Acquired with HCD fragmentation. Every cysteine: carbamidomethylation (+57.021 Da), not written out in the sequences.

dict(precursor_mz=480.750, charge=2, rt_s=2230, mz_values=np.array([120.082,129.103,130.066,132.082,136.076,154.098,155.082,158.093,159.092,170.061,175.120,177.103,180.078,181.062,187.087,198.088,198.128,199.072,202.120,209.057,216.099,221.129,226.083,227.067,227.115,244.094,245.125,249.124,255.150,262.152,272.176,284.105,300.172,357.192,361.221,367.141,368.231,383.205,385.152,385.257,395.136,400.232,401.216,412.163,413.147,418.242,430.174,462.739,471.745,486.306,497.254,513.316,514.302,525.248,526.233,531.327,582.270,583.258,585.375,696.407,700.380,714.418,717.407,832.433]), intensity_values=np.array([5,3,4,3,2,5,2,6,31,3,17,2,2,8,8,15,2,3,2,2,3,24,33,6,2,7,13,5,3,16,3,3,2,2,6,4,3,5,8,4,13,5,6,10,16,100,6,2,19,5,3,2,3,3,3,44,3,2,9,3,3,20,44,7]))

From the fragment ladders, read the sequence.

With a charge of 2+, the precursor at m/z 480.750 amounts to 959.485 Da as a neutral molecule.

Reading from the C-terminal end, the y series starts at water plus a proton (19.018):
y1 175.120: +156.102 = R
y2 262.152: +87.032 = S
y3 361.221: +99.069 = V
y4 418.242: +57.021 = G
y5 531.327: +113.085 = L/I
y6 717.407: +186.080 = W
y7 832.433: +115.026 = D
Remaining mass between the last y ion and MH+: 128.06 = Q

b ladder as read from the N-terminus, with a proton (1.007) as the base:
b2 244.094: +243.087 = possibly D + Q, or E + N, or G + W
b3 430.174: +186.080 = W

Answer: the peptide is QDWLGVSR, with calculated mass 959.482 Da. The mass differences alone cannot distinguish L from I.

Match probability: 99%
Annotated peaks:
158.093	y1-NH3
159.092	immonium W
175.120	y1
216.099	a2
226.083	b2-H2O
227.067	b2-NH3
244.094	b2
245.125	y2-NH3
262.152	y2
272.176	internal WL-CO
300.172	internal WL
357.192	internal WLG
361.221	y3
400.232	y4-H2O
401.216	y4-NH3
412.163	b3-H2O
413.147	b3-NH3
418.242	y4
430.174	b3
471.745	precursor-H2O 2+
513.316	y5-H2O
514.302	y5-NH3
525.248	b4-H2O
526.233	b4-NH3
531.327	y5
582.270	b5-H2O
583.258	b5-NH3
700.380	y6-NH3
717.407	y6
832.433	y7